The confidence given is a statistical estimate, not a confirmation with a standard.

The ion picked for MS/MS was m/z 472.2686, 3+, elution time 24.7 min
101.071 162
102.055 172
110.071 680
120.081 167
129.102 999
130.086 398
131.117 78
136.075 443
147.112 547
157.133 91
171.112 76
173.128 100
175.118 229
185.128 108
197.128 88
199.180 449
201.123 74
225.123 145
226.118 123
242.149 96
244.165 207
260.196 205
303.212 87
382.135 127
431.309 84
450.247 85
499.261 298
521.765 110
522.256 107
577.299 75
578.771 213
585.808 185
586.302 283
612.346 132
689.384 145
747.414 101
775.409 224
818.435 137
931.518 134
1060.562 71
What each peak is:
ion	m/z
y1 +K	147.112
y2 +R	303.212
y3 +K	431.309
y6 +EEE	818.435
y7 +L	931.518
y8 +E	1060.562
y1-H2O	129.102
y1-NH3	130.086
y9-H2O++	585.808
y9-NH3++	586.302
a2	199.180
imm. Q	101.071
imm. E	102.055
Interpretation: LLQELEEEKRK, probability 0.98
Modifications: none
Mass error: +0.9 ppm
Share of listed intensity explained: 45%
Precursor neutral mass: 1413.784 Da
Order taken from the database: L1-Q3

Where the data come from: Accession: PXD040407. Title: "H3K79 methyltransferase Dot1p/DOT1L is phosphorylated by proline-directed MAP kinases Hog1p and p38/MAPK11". Derived from Saccharomyces cerevisiae. Recorded for this sample: material: purified Dot1p protein (gel band). Proteolysis was carried out with trypsin. Acquisition was done on Q Exactive HF.